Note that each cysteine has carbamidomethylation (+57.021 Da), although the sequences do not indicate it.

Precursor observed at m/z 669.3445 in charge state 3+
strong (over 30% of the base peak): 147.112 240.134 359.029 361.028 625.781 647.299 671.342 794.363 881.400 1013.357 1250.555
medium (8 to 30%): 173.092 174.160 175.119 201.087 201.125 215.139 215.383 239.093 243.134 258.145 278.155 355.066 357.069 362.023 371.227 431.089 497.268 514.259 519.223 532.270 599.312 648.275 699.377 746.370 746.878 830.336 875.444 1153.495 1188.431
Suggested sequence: EKGTVIKPPVEEYEEMK (fairly confident)
Modified residues: none
Molecular formula: C89H144N20O30S
Calculated mass: 2005.0078 Da
Precursor error: +1.9 ppm
Bond coverage: 6 of 16
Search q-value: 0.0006
Protein: Ankycorbin (RAI14, Q9P0K7)
Location: 564-580
Residues whose order the peaks leave open: E1-K2, G3-V5, I6-K7, P9-E15
Assignments: 147.11 [y(1)] | 240.13 [b(2)-H2O] | 258.15 [b(2)] | 278.16 [y(2)] | 371.23 [int GTVI] | 497.27 [b(5)-H2O] | 625.78 [y(10)++] | 746.37 [y(12)++] | 746.88 [y(12)++ 13C] | 1153.50 [y(9)] | 1250.56 [y(10)]

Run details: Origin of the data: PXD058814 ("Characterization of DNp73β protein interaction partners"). The sample was prepared from Homo sapiens. Sample conditions: strain: Saos-2; material: cells; extract: co-immunoprecipitate. The enzyme used for digestion was trypsin. Acquired on Q Exactive HF with HCD.